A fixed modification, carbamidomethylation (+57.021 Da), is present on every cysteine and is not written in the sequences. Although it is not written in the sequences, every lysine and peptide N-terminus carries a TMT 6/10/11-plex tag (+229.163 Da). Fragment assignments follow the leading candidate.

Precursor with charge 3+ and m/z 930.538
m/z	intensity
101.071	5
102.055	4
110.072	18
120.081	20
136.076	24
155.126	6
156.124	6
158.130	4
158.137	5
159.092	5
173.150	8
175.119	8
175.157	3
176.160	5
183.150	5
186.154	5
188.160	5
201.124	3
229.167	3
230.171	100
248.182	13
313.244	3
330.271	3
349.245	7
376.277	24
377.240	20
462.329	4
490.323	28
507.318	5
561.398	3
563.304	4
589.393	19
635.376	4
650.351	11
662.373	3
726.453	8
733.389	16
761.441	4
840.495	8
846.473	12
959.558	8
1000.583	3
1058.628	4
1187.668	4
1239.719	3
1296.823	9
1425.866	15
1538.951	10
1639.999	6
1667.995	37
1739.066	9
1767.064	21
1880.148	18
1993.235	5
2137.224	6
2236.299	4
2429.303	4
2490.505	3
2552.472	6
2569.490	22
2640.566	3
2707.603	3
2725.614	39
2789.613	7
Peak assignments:
* 376.277 = y1 +K
* 650.351 = y3 +CN
* 377.240 = b1 +F
* 490.323 = b2 +L
* 589.393 = b3 +V
* 726.453 = b4 +H
* 840.495 = b5 +N
* 1296.823 = b7 +VK
* 1425.866 = b8 +E
* 1538.951 = b9 +L
* 1667.995 = b10 +E
* 1767.064 = b11 +V
* 1880.148 = b12 +L
* 1993.235 = b13 +L
* 733.389 = y4-CH4SO
* 846.473 = y5-CH4SO
* 959.558 = y6-CH4SO
* 1058.628 = y7-CH4SO
* 1187.668 = y8-CH4SO
* 2137.224 = y14-CH4SO
* 2236.299 = y15-CH4SO
* 349.245 = a1
* 462.329 = a2
* 561.398 = a3
* 1639.999 = a10
* 1739.066 = a11
* 2789.613 = precursor
* 102.055 = imm. E
* 110.072 = imm. H
* 120.081 = imm. F
* 230.171 = tag ion
Match: FLVHNVKELEVLLM[+15.9949]CNK (almost certain, 99%)
Modified residues: oxidation on M14
Formula: C118[13C]12H216N27[15N]3O32S2
Share of listed intensity explained: 67%
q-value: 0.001
Protein match: Large ribosomal subunit protein eL32 (RPL32, P62910)
Protein positions: 77-93
Measured neutral mass: 2788.592 Da
Stretches of unproven order: V6-K7, C15-N16

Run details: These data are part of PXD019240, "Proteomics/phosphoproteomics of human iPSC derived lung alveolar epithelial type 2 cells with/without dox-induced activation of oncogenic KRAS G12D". The sample originates from Homo sapiens. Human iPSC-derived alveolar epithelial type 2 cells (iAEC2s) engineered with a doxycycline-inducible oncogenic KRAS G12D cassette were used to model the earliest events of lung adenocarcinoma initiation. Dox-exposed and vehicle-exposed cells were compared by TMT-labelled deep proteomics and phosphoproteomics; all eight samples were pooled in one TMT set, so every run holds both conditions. Sample conditions: strain: iPSC line with NKX2-1 GFP and SFTPC tdTomato reporters; material: iPSC-derived alveolar epithelial type 2 cells; genotype: doxycycline-inducible KRAS G12D in AAVS1; extract: whole proteome; tmt mix: doxycycline vs vehicle. The digesting enzyme was trypsin. Tandem mass spectra were obtained on Q Exactive HF-X. The software merged each recognised isotope cluster into one peak at charge 1.